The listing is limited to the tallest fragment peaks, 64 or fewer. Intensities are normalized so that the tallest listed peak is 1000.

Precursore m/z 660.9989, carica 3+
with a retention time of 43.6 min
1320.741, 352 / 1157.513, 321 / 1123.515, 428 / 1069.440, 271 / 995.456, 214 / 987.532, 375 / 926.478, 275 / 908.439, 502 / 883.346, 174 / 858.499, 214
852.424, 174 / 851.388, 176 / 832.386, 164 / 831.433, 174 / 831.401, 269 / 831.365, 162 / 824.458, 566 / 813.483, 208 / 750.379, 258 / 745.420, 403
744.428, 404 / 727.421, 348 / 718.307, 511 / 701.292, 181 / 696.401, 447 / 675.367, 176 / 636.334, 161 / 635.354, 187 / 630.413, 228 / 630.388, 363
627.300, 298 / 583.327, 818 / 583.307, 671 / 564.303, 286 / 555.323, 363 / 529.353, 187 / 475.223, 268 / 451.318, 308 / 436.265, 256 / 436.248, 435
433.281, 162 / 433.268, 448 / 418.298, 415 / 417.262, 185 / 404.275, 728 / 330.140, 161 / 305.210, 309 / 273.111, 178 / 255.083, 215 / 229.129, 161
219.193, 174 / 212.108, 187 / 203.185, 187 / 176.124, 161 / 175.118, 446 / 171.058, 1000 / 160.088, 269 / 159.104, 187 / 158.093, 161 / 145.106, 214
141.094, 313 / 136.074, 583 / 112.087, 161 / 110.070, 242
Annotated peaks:
- y_1, 175.118
- y_4, 475.223
- y_6, 718.307
- y_7, 831.401
- y_9, 1157.513
- b_1, 436.248
- b_3, 696.401
- b_4, 824.458
- b_5, 987.532
- y_1-NH3, 158.093
- y_3-NH3, 330.140
- a_2, 555.323
- immonium R-NH3, 112.087
- immonium Y, 136.074
- whole tag, 305.210
Rank 1: (itraq8)-MFLQYYLNEQGDR
Certainty: confident, 99%
Alternatives: none close
Modifications: an iTRAQ 8-plex tag on the N-terminus
Elemental formula: C82[13C]7H133N22[15N]O26S
Calculated monoisotopic mass: 1979.9718 Da
Mass error: +1.5 ppm
Cleavages seen: 8 of 12
Source protein: H/ACA ribonucleoprotein complex subunit 3 (Nop10, Q9CQS2)
Location: 1-13
Organism: Mus musculus
Observed mass: 1979.975 Da

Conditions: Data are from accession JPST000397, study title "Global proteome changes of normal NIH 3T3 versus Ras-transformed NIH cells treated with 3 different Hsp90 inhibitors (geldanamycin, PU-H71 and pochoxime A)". organism=Mus musculus. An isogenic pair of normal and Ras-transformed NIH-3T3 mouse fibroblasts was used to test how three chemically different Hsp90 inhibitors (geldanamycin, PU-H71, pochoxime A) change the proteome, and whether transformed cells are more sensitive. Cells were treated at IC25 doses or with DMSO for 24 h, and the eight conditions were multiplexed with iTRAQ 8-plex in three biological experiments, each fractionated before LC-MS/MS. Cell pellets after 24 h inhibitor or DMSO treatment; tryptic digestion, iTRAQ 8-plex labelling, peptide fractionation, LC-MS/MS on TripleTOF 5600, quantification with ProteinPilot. Sample details: material: cultured fibroblast cells; time: 24 h treatment; medium: DMEM with 10% fetal bovine serum; mixed in run: normal NIH-3T3 and Ras-transformed NIH-3T3 cells treated with vehicle (DMSO), geldanamycin, PU-H71 or pochoxime A. Protein digestion was performed with trypsin. Analysis was carried out on TripleTOF 5600.